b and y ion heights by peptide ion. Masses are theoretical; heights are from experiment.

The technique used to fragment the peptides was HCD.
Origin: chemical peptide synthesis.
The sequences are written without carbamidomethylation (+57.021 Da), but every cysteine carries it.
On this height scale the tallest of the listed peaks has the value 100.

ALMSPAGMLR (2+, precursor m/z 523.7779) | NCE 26
175.119 1 y1
185.128 46 b2
288.203 2 y2
316.169 13 b3
322.681 48 y6^2+
366.197 11 y7^2+
403.201 13 b4
419.243 1 y3
431.717 9 y8^2+
476.265 6 y4
488.259 2 y9^2+
547.302 6 y5
628.312 1 b7
644.355 100 y6
731.387 76 y7
862.427 77 y8

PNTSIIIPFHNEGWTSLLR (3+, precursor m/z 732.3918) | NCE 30
175.119 14 y1
212.103 43 b2
288.203 3 y2
313.151 25 b3
400.183 9 b4
513.267 9 b5
589.367 5 y5
606.810 33 y10^2+
626.351 12 b6
680.344 6 y11^2+
728.870 100 y12^2+
775.446 4 y6
785.412 34 y13^2+
832.468 16 y7
841.954 19 y14^2+
898.496 16 y15^2+
942.012 19 y16^2+
961.510 14 y8
992.536 36 y17^2+
1049.558 10 y18^2+
1075.553 25 y9
1212.612 7 y10
1456.733 38 y12

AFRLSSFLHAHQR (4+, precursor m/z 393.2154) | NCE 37
175.119 100 y1
188.111 1 b3^2+
219.113 17 b2
220.622 2 y3^2+
303.178 4 y2
324.670 10 y5^2+
375.214 7 b3
440.236 12 y3
498.262 2 y8^2+
511.274 25 y4
575.330 3 b5
648.332 10 y5
761.417 2 y6